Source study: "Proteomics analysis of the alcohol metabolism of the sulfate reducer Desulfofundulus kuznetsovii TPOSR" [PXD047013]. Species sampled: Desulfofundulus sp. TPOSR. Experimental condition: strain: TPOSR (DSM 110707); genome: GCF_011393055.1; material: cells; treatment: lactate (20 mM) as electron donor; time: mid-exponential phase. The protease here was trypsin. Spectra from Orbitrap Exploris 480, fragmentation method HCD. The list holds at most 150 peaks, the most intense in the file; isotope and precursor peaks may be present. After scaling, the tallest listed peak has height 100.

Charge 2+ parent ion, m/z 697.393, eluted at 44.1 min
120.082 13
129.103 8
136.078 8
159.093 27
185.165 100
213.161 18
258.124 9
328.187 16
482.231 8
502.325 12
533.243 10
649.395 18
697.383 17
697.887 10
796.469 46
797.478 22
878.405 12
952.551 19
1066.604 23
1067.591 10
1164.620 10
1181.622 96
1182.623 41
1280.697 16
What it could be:
  IVDNGVFFEILK 0.99
Explained intensity: 82% | From protein: Acetyl-CoA carboxylase, carboxyltransferase component (SAMN02745219_00002, A0A1M6A4P3) | Position in protein: 289-300 | Order taken from the database: G5-V6, E9-K12
Annotated peaks: 502.325 is y4, 649.395 is y5, 796.469 is y6, 952.551 is y8, 1066.604 is y9, 1181.622 is y10, 1280.697 is y11, 213.161 is b2, 328.187 is b3, 129.103 is y1-H2O, 1164.620 is y10-NH3, 482.231 is b5-NH3, 185.165 is a2, 120.082 is imm(F), 797.478 is y6 isotope, 1182.623 is y10 isotope